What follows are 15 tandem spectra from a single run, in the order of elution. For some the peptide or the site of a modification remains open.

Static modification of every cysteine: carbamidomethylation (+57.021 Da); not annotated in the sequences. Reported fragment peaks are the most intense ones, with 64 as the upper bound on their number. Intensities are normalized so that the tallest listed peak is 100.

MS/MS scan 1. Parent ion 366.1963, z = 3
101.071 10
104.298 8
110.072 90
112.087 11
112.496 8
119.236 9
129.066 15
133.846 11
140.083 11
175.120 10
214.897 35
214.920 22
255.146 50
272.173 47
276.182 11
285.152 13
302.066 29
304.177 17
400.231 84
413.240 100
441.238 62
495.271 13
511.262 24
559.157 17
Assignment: RFHQQGAPR
How sure: 99%
Peak assignments: immonium Q (101.071), immonium H (110.072), immonium R-NH3 (112.087), int(GA) (129.066), y1 (175.120), y2-NH3 (255.146), y2 (272.173), a2 (276.182), b4^2 (285.152), b2 (304.177), y4 (400.231), a3 (413.240), b3 (441.238), y5-NH3 (511.262)

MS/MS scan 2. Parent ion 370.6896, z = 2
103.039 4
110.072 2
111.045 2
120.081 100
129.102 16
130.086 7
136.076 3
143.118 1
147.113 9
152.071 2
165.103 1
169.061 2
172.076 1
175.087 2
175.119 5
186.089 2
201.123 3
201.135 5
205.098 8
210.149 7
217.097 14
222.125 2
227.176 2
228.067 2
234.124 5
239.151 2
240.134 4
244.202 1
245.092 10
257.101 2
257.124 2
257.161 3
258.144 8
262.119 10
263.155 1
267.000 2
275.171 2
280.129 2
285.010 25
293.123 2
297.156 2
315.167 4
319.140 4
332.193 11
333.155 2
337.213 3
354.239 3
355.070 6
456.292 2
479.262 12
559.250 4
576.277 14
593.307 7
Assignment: FGFGGQK
How sure: 70%
Not ruled out: FGGFGQK (prob. 25%)
Peak assignments, assuming the first: immonium F (120.081), y1-H2O (129.102), y1-NH3 (130.086), y1 (147.113), int(GQ) (186.089), b2 (205.098), y2-H2O (257.161), y2-NH3 (258.144), int(GFG) (262.119), y2 (275.171), y6^2 (297.156), y3-NH3 (315.167), int(GFGG) (319.140), y3 (332.193), y6-NH3 (576.277), y6 (593.307)

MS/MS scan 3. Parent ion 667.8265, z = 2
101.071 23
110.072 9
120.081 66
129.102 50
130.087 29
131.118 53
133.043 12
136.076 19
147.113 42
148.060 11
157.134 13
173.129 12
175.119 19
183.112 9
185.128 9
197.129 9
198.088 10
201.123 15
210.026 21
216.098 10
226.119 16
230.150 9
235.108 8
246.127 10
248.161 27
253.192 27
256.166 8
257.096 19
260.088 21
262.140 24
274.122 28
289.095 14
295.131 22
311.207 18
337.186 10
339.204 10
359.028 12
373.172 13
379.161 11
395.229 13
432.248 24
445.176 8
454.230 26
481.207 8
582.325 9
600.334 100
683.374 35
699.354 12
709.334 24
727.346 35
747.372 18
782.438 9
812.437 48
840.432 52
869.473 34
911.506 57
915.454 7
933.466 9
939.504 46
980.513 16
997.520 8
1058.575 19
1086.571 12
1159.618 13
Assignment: LCQSVM(ox)PAGIDK
How sure: 99%
Peak assignments: immonium Q (101.071), y1-H2O (129.102), y1-NH3 (130.087), immonium C(cam) (133.043), y1 (147.113), int(PAG) (226.119), a2 (246.127), y2 (262.140), b2 (274.122), int(PAGI) (339.204), y4 (432.248), int(PAGID) (454.230), y6-H2O (582.325), y6 (600.334), y7-CH4SO (683.374), y7 (747.372), y8-CH4SO (782.438), y9-CH4SO (869.473), y9-H2O (915.454), y9 (933.466)

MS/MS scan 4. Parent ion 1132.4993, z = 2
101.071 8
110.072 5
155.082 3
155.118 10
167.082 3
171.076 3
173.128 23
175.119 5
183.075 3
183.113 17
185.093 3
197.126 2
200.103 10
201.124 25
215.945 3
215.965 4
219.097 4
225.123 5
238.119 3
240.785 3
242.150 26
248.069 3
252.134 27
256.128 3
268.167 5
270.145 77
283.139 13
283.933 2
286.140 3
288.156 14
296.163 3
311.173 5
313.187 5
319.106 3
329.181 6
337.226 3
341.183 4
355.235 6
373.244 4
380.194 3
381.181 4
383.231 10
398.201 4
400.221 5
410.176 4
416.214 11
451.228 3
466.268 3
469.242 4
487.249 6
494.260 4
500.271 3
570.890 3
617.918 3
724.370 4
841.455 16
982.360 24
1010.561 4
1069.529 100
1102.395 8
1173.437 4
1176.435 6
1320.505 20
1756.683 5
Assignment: ISSIQATTAAGSGHPTSCCSAAE
How sure: 85%
Peak assignments: immonium Q (101.071), immonium H (110.072), a2 (173.128), b2-H2O (183.113), int(AAG) (200.103), b2 (201.124), y2 (219.097), b3-H2O (270.145), int(PTS) (286.140), b3 (288.156), int(SIQ-H2O) (311.173), int(IQA) (313.187), int(CSA) (319.106), int(SIQ) (329.181), b4-H2O (383.231), int(SIQA) (400.221), int(SSIQ) (416.214), y9 (982.360), y11 (1176.435), y13 (1320.505)

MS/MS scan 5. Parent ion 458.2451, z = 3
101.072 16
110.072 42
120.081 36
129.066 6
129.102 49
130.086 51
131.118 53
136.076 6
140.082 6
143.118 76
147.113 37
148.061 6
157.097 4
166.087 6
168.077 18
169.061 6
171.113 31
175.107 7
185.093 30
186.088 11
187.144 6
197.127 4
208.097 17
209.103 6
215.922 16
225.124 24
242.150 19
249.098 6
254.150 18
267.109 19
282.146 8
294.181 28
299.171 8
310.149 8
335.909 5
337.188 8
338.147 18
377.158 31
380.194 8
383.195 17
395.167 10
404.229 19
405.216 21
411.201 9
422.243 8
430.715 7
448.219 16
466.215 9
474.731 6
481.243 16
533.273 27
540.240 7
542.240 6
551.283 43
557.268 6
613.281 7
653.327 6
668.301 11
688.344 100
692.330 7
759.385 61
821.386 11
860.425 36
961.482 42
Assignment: IQGLTTAHEQFK
How sure: 99%
Peak assignments: immonium Q (101.072), immonium H (110.072), immonium F (120.081), y1-H2O (129.102), y1-NH3 (130.086), int(GL-CO) (143.118), y1 (147.113), int(GL) (171.113), int(QG) (186.088), int(AH) (209.103), b2-NH3 (225.124), b2 (242.150), int(HE-H2O) (249.098), int(HE) (267.109), b3-NH3 (282.146), y2 (294.181), b3 (299.171), int(TAH) (310.149), int(AHE) (338.147), int(HEQ-H2O) (377.158), y6^2 (380.194), int(HEQ) (395.167), y3-H2O (404.229), y3-NH3 (405.216), int(TTAH) (411.201), y3 (422.243), y7^2 (430.715), y8^2 (481.243), y4-H2O (533.273), int(HEQF) (542.240), y4 (551.283), y5 (688.344), y6 (759.385), y7 (860.425), y8 (961.482)

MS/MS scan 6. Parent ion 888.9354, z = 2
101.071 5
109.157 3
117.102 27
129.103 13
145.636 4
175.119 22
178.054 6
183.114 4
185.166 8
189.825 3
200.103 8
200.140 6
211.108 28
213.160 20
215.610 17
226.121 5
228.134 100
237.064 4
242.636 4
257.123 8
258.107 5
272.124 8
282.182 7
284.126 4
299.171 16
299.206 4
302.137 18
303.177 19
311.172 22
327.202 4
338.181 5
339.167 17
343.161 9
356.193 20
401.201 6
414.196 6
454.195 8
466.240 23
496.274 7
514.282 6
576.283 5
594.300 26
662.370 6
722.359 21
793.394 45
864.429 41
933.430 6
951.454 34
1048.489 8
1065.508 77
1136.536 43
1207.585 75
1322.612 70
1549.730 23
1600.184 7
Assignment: VQAGVDAANSAAQQYQR
How sure: 99%
Peak assignments: immonium Q (101.071), y1 (175.119), int(QA) (200.103), a2 (200.140), b2-NH3 (211.108), b2 (228.134), int(QQ) (257.123), int(DAA) (258.107), int(GVD) (272.124), b3 (299.171), y2 (303.177), b4-H2O (338.181), b4-NH3 (339.167), int(AGVD) (343.161), b4 (356.193), y3 (466.240), y4 (594.300), y5 (722.359), y6 (793.394), y7 (864.429), y8 (951.454), y9-NH3 (1048.489), y9 (1065.508), y10 (1136.536), y11 (1207.585), y12 (1322.612), y15 (1549.730)

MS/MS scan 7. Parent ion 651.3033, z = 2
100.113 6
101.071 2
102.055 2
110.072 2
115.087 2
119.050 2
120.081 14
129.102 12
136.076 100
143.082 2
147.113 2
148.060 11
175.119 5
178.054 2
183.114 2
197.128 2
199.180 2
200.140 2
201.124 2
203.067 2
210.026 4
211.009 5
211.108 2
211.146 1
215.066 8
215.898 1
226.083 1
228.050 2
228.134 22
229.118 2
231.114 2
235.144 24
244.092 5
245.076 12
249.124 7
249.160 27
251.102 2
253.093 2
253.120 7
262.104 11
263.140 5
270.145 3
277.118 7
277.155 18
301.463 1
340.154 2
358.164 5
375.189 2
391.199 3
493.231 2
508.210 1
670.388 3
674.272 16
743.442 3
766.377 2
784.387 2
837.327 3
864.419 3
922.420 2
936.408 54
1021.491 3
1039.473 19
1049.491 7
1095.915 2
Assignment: VYSADREDLYA
How sure: 30%
Peak assignments: immonium E (102.055), immonium Y (136.076), int(DL-CO) (201.124), int(DL) (229.118), a2 (235.144), int(ED) (245.076), int(LY-CO) (249.160), int(YS) (251.102), y2 (253.120), b2 (263.140), int(LY) (277.155), int(EDL-H2O) (340.154), int(EDL) (358.164), y6 (766.377), b8 (936.408), y9 (1039.473), b9 (1049.491)

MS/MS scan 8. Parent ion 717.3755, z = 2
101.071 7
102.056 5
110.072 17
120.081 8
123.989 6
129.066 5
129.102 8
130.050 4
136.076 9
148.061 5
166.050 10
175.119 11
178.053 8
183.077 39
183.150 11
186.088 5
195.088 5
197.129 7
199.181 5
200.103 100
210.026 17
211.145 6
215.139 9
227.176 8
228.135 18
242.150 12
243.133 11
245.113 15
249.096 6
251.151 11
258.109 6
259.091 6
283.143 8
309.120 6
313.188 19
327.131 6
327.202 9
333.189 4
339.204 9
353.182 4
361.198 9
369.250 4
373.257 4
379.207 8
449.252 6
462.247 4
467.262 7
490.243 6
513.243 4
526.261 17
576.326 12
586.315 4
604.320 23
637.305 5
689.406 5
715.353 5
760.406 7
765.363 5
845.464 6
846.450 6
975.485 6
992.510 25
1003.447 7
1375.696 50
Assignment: AQLEPLQQHLQE
How sure: 70%
Peak assignments: immonium Q (101.071), immonium E (102.056), immonium H (110.072), y1-H2O (130.050), y1 (148.061), b2-NH3 (183.077), b2 (200.103), y2-H2O (258.109), y2-NH3 (259.091), b3 (313.188), int(PLQ) (339.204), int(QHL) (379.207), int(PLQQ) (467.262), y4 (526.261), int(PLQQH) (604.320), y6-NH3 (765.363), y8-NH3 (975.485), y8 (992.510)

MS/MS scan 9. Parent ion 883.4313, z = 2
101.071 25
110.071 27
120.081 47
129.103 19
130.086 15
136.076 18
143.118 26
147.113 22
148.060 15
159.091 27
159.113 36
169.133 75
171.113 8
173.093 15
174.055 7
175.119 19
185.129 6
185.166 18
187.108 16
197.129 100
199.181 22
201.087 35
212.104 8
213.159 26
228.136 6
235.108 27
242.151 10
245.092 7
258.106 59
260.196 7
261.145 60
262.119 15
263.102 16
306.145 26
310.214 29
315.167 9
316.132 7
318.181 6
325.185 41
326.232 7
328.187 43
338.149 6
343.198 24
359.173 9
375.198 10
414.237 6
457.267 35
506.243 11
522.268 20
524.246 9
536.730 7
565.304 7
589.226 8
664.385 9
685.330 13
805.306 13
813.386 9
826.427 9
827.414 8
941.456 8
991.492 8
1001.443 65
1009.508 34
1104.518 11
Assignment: AEGIAWEPVQYFNNK
How sure: 99%
Peak assignments: immonium Q (101.071), immonium F (120.081), y1-H2O (129.103), y1-NH3 (130.086), immonium Y (136.076), y1 (147.113), immonium W (159.091), a2 (173.093), b2 (201.087), int(GIA) (242.151), b3 (258.106), int(PVQ) (325.185), y3 (375.198), y4 (522.268), y5 (685.330), y6 (813.386), y8 (1009.508)

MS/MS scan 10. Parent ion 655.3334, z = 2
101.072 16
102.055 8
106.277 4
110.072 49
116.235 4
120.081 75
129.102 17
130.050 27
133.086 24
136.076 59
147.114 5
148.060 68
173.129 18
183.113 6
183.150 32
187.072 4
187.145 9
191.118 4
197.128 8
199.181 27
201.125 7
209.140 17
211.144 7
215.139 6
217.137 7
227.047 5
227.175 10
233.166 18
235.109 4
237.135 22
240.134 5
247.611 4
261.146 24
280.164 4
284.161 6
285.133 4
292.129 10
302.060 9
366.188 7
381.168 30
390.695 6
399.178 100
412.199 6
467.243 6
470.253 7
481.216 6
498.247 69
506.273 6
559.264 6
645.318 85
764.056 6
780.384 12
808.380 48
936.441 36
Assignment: NFHVFYQLLE
How sure: 99%
Peak assignments: immonium Q (101.072), immonium E (102.055), immonium H (110.072), immonium F (120.081), y1-H2O (130.050), immonium Y (136.076), y1 (148.060), int(LL-CO) (199.181), int(HV-CO) (209.140), int(LL) (227.175), int(HV) (237.135), y2 (261.146), int(FH) (285.133), int(YQ) (292.129), b3-H2O (381.168), b3 (399.178), a4 (470.253), b4-NH3 (481.216), b4 (498.247), b5 (645.318), a6 (780.384), b6 (808.380), b7 (936.441)

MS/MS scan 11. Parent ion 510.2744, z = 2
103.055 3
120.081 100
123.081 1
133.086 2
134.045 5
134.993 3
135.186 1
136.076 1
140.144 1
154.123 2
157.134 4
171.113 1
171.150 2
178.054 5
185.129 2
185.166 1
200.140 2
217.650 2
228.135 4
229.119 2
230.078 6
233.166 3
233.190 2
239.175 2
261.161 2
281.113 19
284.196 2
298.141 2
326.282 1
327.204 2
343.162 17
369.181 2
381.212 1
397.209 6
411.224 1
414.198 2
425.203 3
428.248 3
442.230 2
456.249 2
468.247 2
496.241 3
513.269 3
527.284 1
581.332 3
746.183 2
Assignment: LDNLVAIFD
How sure: 95%
Peak assignments: immonium F (120.081), y1 (134.045), int(AI-CO) (157.134), int(VA) (171.113), int(AI) (185.129), int(NL-CO) (200.140), int(NL) (228.135), b2 (229.119), int(DN) (230.078), int(IF-CO) (233.166), int(IF) (261.161), y2 (281.113), int(LVA) (284.196), int(NLV) (327.204), b3 (343.162), a4 (428.248), int(DNLV) (442.230), b4 (456.249)

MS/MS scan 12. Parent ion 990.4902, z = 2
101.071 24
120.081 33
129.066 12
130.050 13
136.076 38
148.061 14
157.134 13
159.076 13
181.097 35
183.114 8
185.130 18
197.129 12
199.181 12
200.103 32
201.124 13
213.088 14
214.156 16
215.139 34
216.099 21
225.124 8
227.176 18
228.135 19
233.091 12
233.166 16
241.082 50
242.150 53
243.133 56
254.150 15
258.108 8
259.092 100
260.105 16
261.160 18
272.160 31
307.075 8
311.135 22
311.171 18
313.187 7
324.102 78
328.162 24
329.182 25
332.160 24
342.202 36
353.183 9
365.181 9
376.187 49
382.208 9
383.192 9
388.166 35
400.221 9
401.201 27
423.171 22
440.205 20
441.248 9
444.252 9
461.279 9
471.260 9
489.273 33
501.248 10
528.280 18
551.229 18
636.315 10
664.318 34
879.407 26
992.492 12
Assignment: YCVQLSQIQAQISALEE
How sure: 90%
Peak assignments: immonium Q (101.071), y1-H2O (130.050), immonium Y (136.076), y1 (148.061), int(ISA-H2O) (254.150), y2-H2O (259.092), int(ISA) (272.160), int(QLS-H2O) (311.171), int(IQA) (313.187), b2 (324.102), int(QAQ) (328.162), int(QLS) (329.182), int(CVQ) (388.166), int(AQIS) (400.221), b3 (423.171), int(QIQA) (441.248), int(CVQL) (501.248), b4 (551.229), b5 (664.318), b7 (879.407), b8 (992.492)

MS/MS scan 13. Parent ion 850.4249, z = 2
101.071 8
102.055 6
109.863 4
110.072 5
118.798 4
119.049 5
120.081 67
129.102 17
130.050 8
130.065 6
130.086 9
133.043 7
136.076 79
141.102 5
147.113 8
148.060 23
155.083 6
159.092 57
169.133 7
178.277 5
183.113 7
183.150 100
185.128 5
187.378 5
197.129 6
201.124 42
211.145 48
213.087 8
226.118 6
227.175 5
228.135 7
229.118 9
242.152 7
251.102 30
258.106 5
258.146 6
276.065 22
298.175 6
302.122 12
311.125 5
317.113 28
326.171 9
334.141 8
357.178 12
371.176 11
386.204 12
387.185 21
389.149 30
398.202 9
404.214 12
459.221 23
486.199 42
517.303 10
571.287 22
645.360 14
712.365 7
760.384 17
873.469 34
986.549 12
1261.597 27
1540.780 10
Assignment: DIPLCDILDQIQEK
How sure: 90%
Peak assignments: immonium Q (101.071), immonium E (102.055), y1-H2O (129.102), y1-NH3 (130.086), immonium C(cam) (133.043), y1 (147.113), a2 (201.124), b2 (229.118), y2-H2O (258.146), a3 (298.175), b3 (326.171), int(LDQ) (357.178), int(PLC) (371.176), y3-H2O (386.204), y3-NH3 (387.185), int(LCD) (389.149), y3 (404.214), int(PLCD) (486.199), y4 (517.303), y5 (645.360), int(PLCDIL) (712.365), y6 (760.384), y7 (873.469), y8 (986.549), y10 (1261.597)

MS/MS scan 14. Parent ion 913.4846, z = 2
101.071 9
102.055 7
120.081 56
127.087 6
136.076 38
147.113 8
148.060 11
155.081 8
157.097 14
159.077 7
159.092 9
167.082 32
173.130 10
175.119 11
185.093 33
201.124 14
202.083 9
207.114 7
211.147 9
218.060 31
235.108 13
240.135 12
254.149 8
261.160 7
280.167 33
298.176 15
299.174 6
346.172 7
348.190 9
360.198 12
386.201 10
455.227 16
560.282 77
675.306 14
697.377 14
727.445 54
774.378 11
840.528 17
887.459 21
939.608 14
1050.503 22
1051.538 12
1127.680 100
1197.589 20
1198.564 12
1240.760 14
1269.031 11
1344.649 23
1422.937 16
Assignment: LAPSIFFYLVDAEQGR
How sure: 90%
Peak assignments: immonium Q (101.071), immonium E (102.055), immonium F (120.081), immonium Y (136.076), y1 (175.119), int(PSI-H2O) (280.167), int(PSI) (298.176), int(SIF) (348.190), y3 (360.198), y5 (560.282), y6 (675.306), y7 (774.378), y8 (887.459), y10 (1197.589), y11 (1344.649)

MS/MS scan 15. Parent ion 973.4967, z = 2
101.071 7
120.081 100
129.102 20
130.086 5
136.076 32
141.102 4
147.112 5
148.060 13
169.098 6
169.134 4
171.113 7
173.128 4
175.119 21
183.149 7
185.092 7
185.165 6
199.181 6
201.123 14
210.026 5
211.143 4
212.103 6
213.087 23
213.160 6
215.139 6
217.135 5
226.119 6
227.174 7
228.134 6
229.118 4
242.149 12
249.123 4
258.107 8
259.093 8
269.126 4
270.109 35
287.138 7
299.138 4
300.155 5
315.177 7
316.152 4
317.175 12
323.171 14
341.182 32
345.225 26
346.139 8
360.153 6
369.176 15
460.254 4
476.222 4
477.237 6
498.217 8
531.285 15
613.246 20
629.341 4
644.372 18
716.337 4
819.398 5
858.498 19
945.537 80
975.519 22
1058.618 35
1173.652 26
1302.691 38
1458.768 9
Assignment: GAFPDGVEDISTLLADVAR
How sure: 99%
Peak assignments: a2 (101.071), immonium F (120.081), int(VA) (171.113), int(IS-CO) (173.128), y1 (175.119), int(PD-CO) (185.092), int(LL-CO) (199.181), int(IS) (201.123), int(PD) (213.087), int(TL) (215.139), int(LL) (227.174), int(VE) (229.118), int(PDG) (270.109), int(LAD) (300.155), int(DIS) (316.152), y3 (345.225), int(FPD) (360.153), int(PDGV) (369.176), y4 (460.254), int(PDGVE) (498.217), y5 (531.285), int(PDGVED) (613.246), y6 (644.372), y8 (858.498), y9 (945.537), y10 (1058.618), y11 (1173.652), y12 (1302.691), y14 (1458.768)

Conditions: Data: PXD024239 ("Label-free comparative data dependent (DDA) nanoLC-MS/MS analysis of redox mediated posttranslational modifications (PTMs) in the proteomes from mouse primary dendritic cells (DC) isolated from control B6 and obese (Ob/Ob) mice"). Source organism: Mus musculus. The study asks whether obesity and type 2 diabetes-like metabolic conditions increase glycation, glycoxidation and carbonylation of proteins in antigen presenting cells. Dendritic cells were isolated from leptin-deficient Ob/Ob mice and age-matched C57BL/6 controls in biological triplicates, and label-free bottom-up proteomics mapped redox-mediated post-translational modifications. The sample was digested using trypsin. MS/MS acquired on Q Exactive HF.